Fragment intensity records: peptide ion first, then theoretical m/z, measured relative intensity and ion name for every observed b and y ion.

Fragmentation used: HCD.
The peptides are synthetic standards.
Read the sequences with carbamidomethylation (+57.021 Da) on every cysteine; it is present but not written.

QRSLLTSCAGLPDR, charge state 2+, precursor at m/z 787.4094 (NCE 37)
175.119 | 999 y1
976.452 | 286 y9
1289.652 | 244 y12
387.199 | 225 y3
1399.700 | 218 b13
875.404 | 149 y8
1089.536 | 134 y10
1074.536 | 119 b10
1187.620 | 112 b11
1202.620 | 98 y11
557.304 | 84 y5
285.167 | 73 b2

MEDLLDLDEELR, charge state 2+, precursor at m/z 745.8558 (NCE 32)
889.426 | 999 y7
376.117 | 951 b3
1002.510 | 701 y8
774.399 | 425 y6
1230.621 | 394 y10
261.090 | 333 b2
661.315 | 241 y5
546.288 | 229 y4
489.201 | 177 b4
1115.594 | 166 y9
288.203 | 140 y2
175.119 | 108 y1
1359.664 | 67 y11
417.246 | 64 y3
717.312 | 31 b6

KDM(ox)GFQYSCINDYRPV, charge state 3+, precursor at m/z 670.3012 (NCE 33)
534.303 | 999 y4
763.373 | 883 y6
723.313 | 460 b6
215.139 | 353 y2
649.330 | 317 y5
876.457 | 303 y7
595.254 | 236 b5
371.240 | 186 y3
1036.488 | 156 y8
886.376 | 139 b7
362.160 | 108 b6^2+
443.692 | 86 b7^2+
1123.520 | 83 y9
487.208 | 76 b8^2+
1133.439 | 75 b9
973.408 | 68 b8
118.086 | 67 y1
448.186 | 65 b4
244.129 | 58 b2
298.131 | 36 b5^2+
391.165 | 35 b3
518.748 | 26 y8^2+
897.882 | 14 b14^2+
186.124 | 14 y3^2+
382.190 | 11 y6^2+

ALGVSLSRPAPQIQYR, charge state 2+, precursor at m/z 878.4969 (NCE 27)
972.526 | 999 y8
784.468 | 485 b8
175.119 | 420 y1
1581.875 | 170 b15
952.557 | 162 b10
804.436 | 157 y6
1177.669 | 156 b12
242.150 | 153 b3
664.875 | 128 y11^2+
338.182 | 100 y2
185.128 | 91 b2
466.241 | 89 y3
1290.753 | 86 b13
1418.811 | 84 b14
842.978 | 75 y15^2+
786.436 | 72 y14^2+

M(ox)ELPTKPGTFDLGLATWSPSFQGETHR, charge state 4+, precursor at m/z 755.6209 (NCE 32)
390.169 | 999 b3
1058.501 | 889 y9
277.085 | 821 b2
529.754 | 794 y9^2+
599.290 | 330 y5
1145.533 | 329 y10
573.270 | 277 y10^2+
727.348 | 230 y6
961.449 | 183 y8
175.119 | 176 y1
702.347 | 173 b13^2+
874.417 | 146 y7
413.226 | 123 y3
752.352 | 116 y13^2+
666.310 | 105 y11^2+
716.834 | 93 y12^2+
617.295 | 91 b11^2+
837.405 | 79 y15^2+
1331.613 | 75 y11
811.405 | 73 y22^3+
312.178 | 64 y2
877.438 | 62 y24^3+
207.116 | 61 y3^2+
542.268 | 60 y4
437.712 | 59 y7^2+
1152.556 | 57 y21^2+
758.889 | 54 b14^2+
716.365 | 45 b6
481.228 | 44 y8^2+
1432.660 | 41 y12
951.461 | 38 y17^2+
673.837 | 33 b12^2+
794.408 | 31 b15^2+
808.894 | 30 y14^2+
300.148 | 19 y5^2+

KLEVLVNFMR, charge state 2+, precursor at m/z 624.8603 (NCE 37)
1007.534 | 999 y8
1120.618 | 627 y9
878.492 | 620 y7
779.423 | 596 y6
175.119 | 462 y1
666.339 | 418 y5
567.271 | 180 y4
242.186 | 122 b2
371.229 | 107 b3
470.297 | 66 b4

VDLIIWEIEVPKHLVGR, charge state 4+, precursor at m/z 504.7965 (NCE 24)
731.912 | 999 y12^2+
788.454 | 692 y13^2+
525.972 | 632 y13^3+
638.872 | 601 y11^2+
574.351 | 483 y10^2+
215.103 | 360 b2
601.361 | 338 y15^3+
517.809 | 318 y9^2+
563.666 | 310 y14^3+
488.277 | 283 y12^3+
328.187 | 239 b3
403.753 | 172 y7^2+
441.271 | 167 b4
639.703 | 149 y16^3+
383.236 | 136 y10^3+
844.996 | 129 y14^2+
453.288 | 126 y8^2+
554.355 | 104 b5
806.500 | 100 y7
869.477 | 61 b7
740.434 | 58 b6
581.352 | 37 y5
426.251 | 23 y11^3+
232.140 | 15 y2
291.180 | 14 y5^2+
331.209 | 13 y3
444.293 | 12 y4
222.650 | 9 y4^2+
175.119 | 9 y1
302.527 | 8 y8^3+
345.542 | 7 y9^3+

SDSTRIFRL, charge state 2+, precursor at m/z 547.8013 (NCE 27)
446.772 | 999 y7^2+
482.254 | 149 b8^2+
132.102 | 140 y1
203.066 | 57 b2
807.400 | 33 b7
660.331 | 31 b6
435.271 | 28 y3
403.256 | 16 y6^2+
290.098 | 13 b3
288.203 | 11 y2